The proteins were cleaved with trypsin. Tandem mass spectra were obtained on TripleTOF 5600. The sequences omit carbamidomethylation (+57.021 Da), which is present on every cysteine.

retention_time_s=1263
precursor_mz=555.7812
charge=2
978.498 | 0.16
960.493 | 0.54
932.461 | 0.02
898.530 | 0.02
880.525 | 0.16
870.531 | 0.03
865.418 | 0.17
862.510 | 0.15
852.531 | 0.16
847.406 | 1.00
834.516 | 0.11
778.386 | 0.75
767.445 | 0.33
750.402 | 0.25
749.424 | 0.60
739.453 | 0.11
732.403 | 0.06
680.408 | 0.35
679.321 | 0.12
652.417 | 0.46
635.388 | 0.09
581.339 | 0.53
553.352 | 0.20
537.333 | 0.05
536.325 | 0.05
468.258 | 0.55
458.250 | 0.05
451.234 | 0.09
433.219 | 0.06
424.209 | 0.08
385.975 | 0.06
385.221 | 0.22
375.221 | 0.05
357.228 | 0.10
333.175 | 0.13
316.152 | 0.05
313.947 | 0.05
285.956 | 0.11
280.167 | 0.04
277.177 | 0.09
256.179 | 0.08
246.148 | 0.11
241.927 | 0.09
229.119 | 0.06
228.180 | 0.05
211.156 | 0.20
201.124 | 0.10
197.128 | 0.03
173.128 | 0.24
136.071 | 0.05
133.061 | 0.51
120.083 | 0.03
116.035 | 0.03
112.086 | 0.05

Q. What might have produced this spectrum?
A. RVET(+79.97)LVSIN
Chance of being right: 99%

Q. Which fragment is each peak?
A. 112.086 is immonium R-NH3; 116.035 is y1-NH3; 133.061 is y1; 173.128 is internal SI-CO; 201.124 is internal SI; 228.180 is a2; 229.119 is y2-NH3; 246.148 is y2; 256.179 is b2; 316.152 is y3-NH3; 333.175 is y3; 357.228 is a3; 385.221 is b3; 424.209 is b7-H2O(2+); 433.219 is b7(2+); 468.258 is b4-H3PO4; 581.339 is b5-H3PO4; 679.321 is b5; 680.408 is b6-H3PO4; 767.445 is b7-H3PO4; 778.386 is b6; 847.406 is b7-H2O; 865.418 is b7; 880.525 is b8-H3PO4; 960.493 is b8-H2O; 978.498 is b8

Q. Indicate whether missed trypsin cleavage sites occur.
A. Total missed: 1 (after R1).